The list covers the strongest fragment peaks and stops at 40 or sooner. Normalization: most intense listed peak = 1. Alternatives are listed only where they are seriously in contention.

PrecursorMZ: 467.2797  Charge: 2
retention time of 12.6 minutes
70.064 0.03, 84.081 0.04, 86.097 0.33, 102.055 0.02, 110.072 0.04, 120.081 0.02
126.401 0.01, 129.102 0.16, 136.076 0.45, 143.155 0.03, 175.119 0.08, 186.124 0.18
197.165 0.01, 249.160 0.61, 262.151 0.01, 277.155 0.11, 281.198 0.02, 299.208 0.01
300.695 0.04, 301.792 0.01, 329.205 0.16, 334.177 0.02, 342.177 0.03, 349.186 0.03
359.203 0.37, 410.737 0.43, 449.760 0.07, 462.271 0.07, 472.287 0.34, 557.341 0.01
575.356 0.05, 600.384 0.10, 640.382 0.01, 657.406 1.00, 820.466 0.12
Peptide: LYGKLPSR 99%
Modified residues: none; Molecular formula: C43H72N12O11; Precursor error: +0.5 ppm; Matched intensity: 92%; Bond coverage: 7 of 7; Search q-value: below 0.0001; From protein: mRNA stability protein (SMACR_06285, A0A8S8ZWM3); Measured neutral mass: 932.545 Da
Identified fragments:
175.119: y1
262.151: y2
359.203: y3
472.287: y4
600.384: y5
300.695: y5^2
657.406: y6
329.205: y6^2
820.466: y7
410.737: y7^2
277.155: b2
334.177: b3
462.271: b4
575.356: b5
342.177: y3-17
640.382: y6-17
557.341: b5-18
249.160: a2
186.124: internal GK
299.208: internal GKL
349.186: internal YGK
70.064: imm. P
84.081: imm. K-17
86.097: imm. L/I
136.076: imm. Y

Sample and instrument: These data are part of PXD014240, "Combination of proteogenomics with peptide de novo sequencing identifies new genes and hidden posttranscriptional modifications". Sample species: Sordaria macrospora. The sample: strain: R19027 (wild type); genotype: wild type; genome: PRJNA391581; material: mycelium; time: 7 days; medium: BMM liquid medium; method: trypsin digestion, pH 8. Enzymatic digestion was performed using trypsin.